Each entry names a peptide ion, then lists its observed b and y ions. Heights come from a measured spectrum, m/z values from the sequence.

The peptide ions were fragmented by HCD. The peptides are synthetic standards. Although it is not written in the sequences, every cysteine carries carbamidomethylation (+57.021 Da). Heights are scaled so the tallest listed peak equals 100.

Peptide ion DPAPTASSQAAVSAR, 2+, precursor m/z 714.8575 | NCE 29
1216.628:8 "y13"; 1145.591:65 "y12"; 1096.527:1 "b12"
1048.538:15 "y11"; 997.458:1 "b11"; 947.490:19 "y10"
926.421:1 "b10"; 876.453:26 "y9"; 855.384:1 "b9"
789.421:16 "y8"; 727.326:1 "b8"; 702.389:10 "y7"
657.344:3 "y14++"; 640.294:2 "b7"; 608.818:13 "y13++"
574.331:10 "y6"; 573.299:100 "y12++"; 553.262:3 "b6"
524.773:1 "y11++"; 503.294:6 "y5"; 482.225:2 "b5"
474.249:1 "y10++"; 438.730:1 "y9++"; 432.257:5 "y4"
381.177:3 "b4"; 333.188:8 "y3"; 284.124:30 "b3"
246.156:2 "y2"; 213.087:27 "b2"; 175.119:5 "y1"

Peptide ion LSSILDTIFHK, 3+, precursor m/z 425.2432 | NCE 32
986.567:16 "y8"; 873.483:100 "y7"; 760.399:92 "y6"
645.372:43 "y5"; 544.324:18 "y4"; 537.303:7 "y9++"
493.787:5 "y8++"; 437.245:14 "y7++"; 431.240:56 "y3"
401.239:12 "b4"; 288.155:19 "b3"; 284.172:65 "y2"
272.666:5 "y4++"; 201.123:53 "b2"; 147.113:12 "y1"

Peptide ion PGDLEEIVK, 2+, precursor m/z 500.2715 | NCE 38
902.483:79 "y8"; 845.461:11 "y7"; 754.362:20 "b7"
730.435:22 "y6"; 641.278:59 "b6"; 617.350:22 "y5"
512.235:30 "b5"; 488.308:20 "y4"; 383.193:27 "b4"
359.265:21 "y3"; 270.108:73 "b3"; 246.181:42 "y2"
155.081:53 "b2"; 147.113:100 "y1"

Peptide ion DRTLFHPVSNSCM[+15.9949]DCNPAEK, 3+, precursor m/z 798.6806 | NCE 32
1428.519:17 "y12"; 1341.487:4 "y11"; 1227.444:4 "y10"
980.381:5 "y8"; 975.898:14 "b16++"; 966.516:9 "b8"
918.877:5 "b15++"; 838.861:11 "b14++"; 812.824:20 "y14++"
781.348:13 "b13++"; 770.394:100 "b6"; 718.319:8 "y6"
633.336:27 "b5"; 627.815:7 "b11++"; 527.277:7 "b9++"
486.267:4 "b4"; 483.761:21 "b8++"; 444.245:31 "y4"
434.227:10 "b7++"; 385.701:28 "b6++"; 276.155:6 "y2"
147.113:10 "y1"

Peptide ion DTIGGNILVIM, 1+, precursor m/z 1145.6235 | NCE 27
883.488:70 "b9"; 784.420:72 "b8"; 671.336:100 "b7"
558.252:31 "b6"

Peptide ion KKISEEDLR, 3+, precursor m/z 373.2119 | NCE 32
861.431:2 "y7"; 748.347:8 "y6"; 661.315:4 "y5"
586.356:1 "b5"; 532.273:18 "y4"; 457.313:1 "b4"
403.230:32 "y3"; 370.281:1 "b3"; 288.203:100 "y2"
257.197:1 "b2"; 175.119:37 "y1"; 129.102:28 "b2++"

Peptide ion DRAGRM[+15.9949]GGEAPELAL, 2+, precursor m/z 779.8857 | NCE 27
1287.636:2 "y13"; 946.416:4 "b9"; 856.441:2 "y9"
722.372:100 "y14++"; 714.338:22 "b14++"; 678.820:13 "b13++"
622.278:34 "b12++"; 613.356:10 "y6"; 556.295:5 "b5"
542.318:14 "y5"; 509.230:9 "b10++"; 473.712:12 "b9++"
316.223:3 "y3"; 272.135:6 "b2"; 203.139:6 "y2"
132.102:1 "y1"

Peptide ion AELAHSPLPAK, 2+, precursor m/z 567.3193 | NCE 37
1062.594:1 "y10"; 987.526:2 "b10"; 933.552:6 "y9"
820.468:20 "y8"; 819.436:26 "b8"; 749.430:17 "y7"
706.352:7 "b7"; 612.372:31 "y6"; 609.299:30 "b6"
531.801:1 "y10++"; 525.340:28 "y5"; 522.267:15 "b5"
494.267:14 "b10++"; 467.279:6 "y9++"; 458.748:1 "b9++"
428.287:6 "y4"; 410.737:6 "y8++"; 410.222:2 "b8++"
385.208:3 "b4"; 375.219:13 "y7++"; 353.680:2 "b7++"
315.203:100 "y3"; 314.171:22 "b3"; 305.153:1 "b6++"
218.150:21 "y2"; 201.087:56 "b2"; 147.113:37 "y1"

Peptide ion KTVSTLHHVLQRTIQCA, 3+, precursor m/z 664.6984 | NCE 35
1362.706:13 "y11"; 1225.647:49 "y10"; 1088.588:73 "y9"
989.520:100 "y8"; 932.497:47 "y16++"; 904.500:4 "b8"
881.973:33 "y15++"; 876.436:34 "y7"; 872.005:9 "b15++"
832.438:29 "y14++"; 807.976:12 "b14++"; 788.922:6 "y13++"
767.441:35 "b7"; 751.434:5 "b13++"; 748.377:22 "y6"
738.399:4 "y12++"; 700.910:2 "b12++"; 681.857:31 "y11++"
630.382:9 "b6"; 622.859:2 "b11++"; 613.327:30 "y10++"
517.298:3 "b5"; 502.288:13 "b9++"; 452.754:19 "b8++"
384.224:3 "b7++"; 378.144:10 "y3"; 329.218:6 "b3"
250.086:39 "y2"; 230.150:12 "b2"

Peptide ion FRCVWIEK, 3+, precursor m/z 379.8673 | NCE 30
749.355:20 "b5"; 575.319:47 "y4"; 563.276:89 "b4"
495.763:9 "y7++"; 464.207:100 "b3"; 389.239:91 "y3"
375.181:14 "b5++"; 304.177:54 "b2"; 276.155:84 "y2"
232.607:16 "b3++"; 195.123:3 "y3++"; 147.113:90 "y1"